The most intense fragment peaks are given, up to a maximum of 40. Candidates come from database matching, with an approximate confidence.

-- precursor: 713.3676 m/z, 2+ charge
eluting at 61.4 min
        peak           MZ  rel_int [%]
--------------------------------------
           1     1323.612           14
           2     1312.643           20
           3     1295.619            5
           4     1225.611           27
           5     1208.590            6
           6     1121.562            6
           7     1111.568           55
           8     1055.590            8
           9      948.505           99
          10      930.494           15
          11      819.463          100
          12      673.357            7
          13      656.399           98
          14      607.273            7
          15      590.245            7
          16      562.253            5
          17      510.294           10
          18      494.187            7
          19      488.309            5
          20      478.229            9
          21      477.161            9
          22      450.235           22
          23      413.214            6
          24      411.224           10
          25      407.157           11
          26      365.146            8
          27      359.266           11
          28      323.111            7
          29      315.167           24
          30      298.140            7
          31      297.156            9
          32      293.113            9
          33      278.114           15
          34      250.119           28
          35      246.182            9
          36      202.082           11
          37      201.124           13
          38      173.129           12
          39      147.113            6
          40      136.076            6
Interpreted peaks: 136.076 -> Imm-Y, 147.113 -> y1, 173.129 -> a2, 201.124 -> b2, 202.082 -> SN internal, 246.182 -> y2, 250.119 -> NY-CO internal, 278.114 -> NY internal, 293.113 -> YE internal, 297.156 -> b3-H2O, 298.140 -> b3-NH3, 315.167 -> b3, 359.266 -> y3, 365.146 -> SNY internal, 407.157 -> NYE internal, 411.224 -> PAEL internal, 450.235 -> a4, 478.229 -> b4, 488.309 -> y4, 494.187 -> SNYE internal, 510.294 -> PAELV internal, 590.245 -> b5-NH3, 607.273 -> b5, 656.399 -> y6, 819.463 -> y7, 930.494 -> y8-H2O, 948.505 -> y8, 1111.568 -> y9, 1208.590 -> y10-NH3, 1225.611 -> y10, 1295.619 -> y11-NH3, 1312.643 -> y11
Best hit: LSNYEYPAELVK [99%]
Mods: none | Chemical formula: C66H100N14O21 | Monoisotopic mass: 1424.7187 Da | Precursor mass error: +1.3 ppm | Explained intensity: 92% | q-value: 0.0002 | Precursor neutral mass: 1424.721 Da | Stretches of unproven order: P7-A8

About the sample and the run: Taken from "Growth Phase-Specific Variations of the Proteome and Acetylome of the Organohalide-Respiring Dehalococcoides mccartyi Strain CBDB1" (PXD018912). The biological material was derived from Dehalococcoides mccartyi CBDB1. Recorded for this sample: strain: CBDB1; material: cells; medium: carbonate-buffered synthetic medium with acetate, hydrogen and 1,2,3-trichlorobenzene. Proteolytic enzyme: trypsin.